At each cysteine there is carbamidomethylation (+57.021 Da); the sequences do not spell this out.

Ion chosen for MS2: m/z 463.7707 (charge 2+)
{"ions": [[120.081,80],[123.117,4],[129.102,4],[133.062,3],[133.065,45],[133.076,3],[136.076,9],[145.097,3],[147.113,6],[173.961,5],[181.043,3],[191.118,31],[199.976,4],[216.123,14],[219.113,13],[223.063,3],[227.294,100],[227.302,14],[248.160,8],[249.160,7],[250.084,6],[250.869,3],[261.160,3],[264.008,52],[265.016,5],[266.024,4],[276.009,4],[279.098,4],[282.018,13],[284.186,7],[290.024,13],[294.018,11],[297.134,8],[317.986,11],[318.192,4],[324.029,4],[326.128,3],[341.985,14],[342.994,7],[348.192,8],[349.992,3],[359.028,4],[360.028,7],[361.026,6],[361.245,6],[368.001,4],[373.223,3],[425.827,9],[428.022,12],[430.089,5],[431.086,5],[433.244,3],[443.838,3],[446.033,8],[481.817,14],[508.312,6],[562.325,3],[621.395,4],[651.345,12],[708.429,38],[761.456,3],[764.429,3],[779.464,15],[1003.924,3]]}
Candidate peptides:
1. FASIFLTK (99%)
Modifications: none
Elemental formula: C46H71N9O11
Calculated monoisotopic mass: 925.5273 Da
Precursor mass error: -0.5 ppm
Share of listed intensity explained: 31%
Bonds covered: 7 of 7
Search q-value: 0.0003
Order not shown by the fragments: none
Explained peaks: y1+ (147.113); y2+ (248.160); y3+ (361.245); y4+ (508.312); y5+ (621.395); y6+ (708.429); y7+ (779.464); b2+ (219.113); y1-H2O+ (129.102); y7-H2O+ (761.456); a2+ (191.118); internal-SIF (348.192); Imm-F (120.081)

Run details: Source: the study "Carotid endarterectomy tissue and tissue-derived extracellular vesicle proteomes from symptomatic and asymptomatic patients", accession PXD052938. Source species: Homo sapiens. Protein digestion was performed with trypsin. Note that the data were acquired on Orbitrap Exploris 480 with HCD fragmentation.